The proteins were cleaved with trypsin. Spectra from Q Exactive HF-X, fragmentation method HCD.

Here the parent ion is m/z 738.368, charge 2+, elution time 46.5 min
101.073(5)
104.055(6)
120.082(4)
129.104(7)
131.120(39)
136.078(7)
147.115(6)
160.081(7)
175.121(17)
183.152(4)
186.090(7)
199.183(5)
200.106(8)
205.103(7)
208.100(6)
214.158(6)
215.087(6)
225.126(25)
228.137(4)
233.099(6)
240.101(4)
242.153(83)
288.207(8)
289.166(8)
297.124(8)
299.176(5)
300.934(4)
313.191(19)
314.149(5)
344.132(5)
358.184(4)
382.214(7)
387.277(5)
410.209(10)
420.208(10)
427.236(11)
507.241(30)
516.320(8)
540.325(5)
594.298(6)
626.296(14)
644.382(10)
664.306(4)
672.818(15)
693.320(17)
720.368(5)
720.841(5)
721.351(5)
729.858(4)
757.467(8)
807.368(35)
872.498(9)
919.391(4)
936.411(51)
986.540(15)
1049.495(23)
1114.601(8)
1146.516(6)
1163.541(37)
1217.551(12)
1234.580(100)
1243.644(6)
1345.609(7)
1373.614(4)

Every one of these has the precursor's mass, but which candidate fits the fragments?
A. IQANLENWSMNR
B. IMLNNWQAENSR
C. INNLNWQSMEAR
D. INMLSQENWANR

A (IQANLENWSMNR). The counts of b and y ions that match are 13 for A, 1 for B, 2 for C and 3 for D.

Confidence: 99%
Fragment matches: 101.073 imm. Q, 104.055 imm. M, 175.121 y1, 186.090 internal AN, 200.106 internal QA, 214.158 a2, 225.126 b2-NH3, 228.137 internal NL, 242.153 b2, 289.166 y2, 299.176 internal ANL, 313.191 b3, 314.149 internal QAN, 410.209 b4-NH3, 420.208 y3, 427.236 b4, 507.241 y4, 540.325 b5, 672.818 y11-H2O 2+, 693.320 y5, 729.858 precursor-NH3 2+, 807.368 y6, 919.391 y7-NH3, 936.411 y7, 1049.495 y8, 1146.516 y9-NH3, 1163.541 y9, 1217.551 y10-NH3, 1234.580 y10, 1345.609 y11-NH3